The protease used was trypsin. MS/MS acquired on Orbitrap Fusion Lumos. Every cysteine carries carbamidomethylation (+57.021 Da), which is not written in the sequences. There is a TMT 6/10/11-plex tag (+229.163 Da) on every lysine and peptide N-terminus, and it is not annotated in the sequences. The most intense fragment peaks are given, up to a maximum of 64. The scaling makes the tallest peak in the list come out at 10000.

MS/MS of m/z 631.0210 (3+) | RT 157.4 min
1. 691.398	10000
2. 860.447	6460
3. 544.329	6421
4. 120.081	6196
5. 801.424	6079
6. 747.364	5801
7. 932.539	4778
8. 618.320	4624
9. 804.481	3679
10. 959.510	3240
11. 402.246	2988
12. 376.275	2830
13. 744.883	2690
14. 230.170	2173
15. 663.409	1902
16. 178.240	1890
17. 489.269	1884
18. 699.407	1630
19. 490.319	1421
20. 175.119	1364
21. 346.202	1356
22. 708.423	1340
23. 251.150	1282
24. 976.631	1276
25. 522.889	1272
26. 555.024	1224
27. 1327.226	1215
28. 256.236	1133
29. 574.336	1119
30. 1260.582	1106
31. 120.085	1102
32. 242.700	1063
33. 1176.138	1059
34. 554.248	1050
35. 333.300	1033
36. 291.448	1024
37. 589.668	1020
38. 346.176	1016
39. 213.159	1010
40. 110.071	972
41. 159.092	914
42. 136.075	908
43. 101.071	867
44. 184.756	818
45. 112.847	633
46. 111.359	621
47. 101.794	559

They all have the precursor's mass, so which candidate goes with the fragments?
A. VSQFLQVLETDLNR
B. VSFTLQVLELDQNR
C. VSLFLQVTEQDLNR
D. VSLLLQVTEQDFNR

VSQFLQVLETDLNR, listed as A. The b and y ion matches total 10 for A, 1 for B, 2 for C and 1 for D.

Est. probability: 99%
Assigned peaks: 691.398 [b(4)], 860.447 [y(7)], 544.329 [b(3)], 120.081 [imm(F)], 747.364 [y(6)], 932.539 [b(6)], 618.320 [y(5)], 804.481 [b(5)], 959.510 [y(8)], 402.246 [y(3)], 230.170 [cleaved tag], 175.119 [y(1)], 213.159 [int VL], 101.071 [imm(Q)]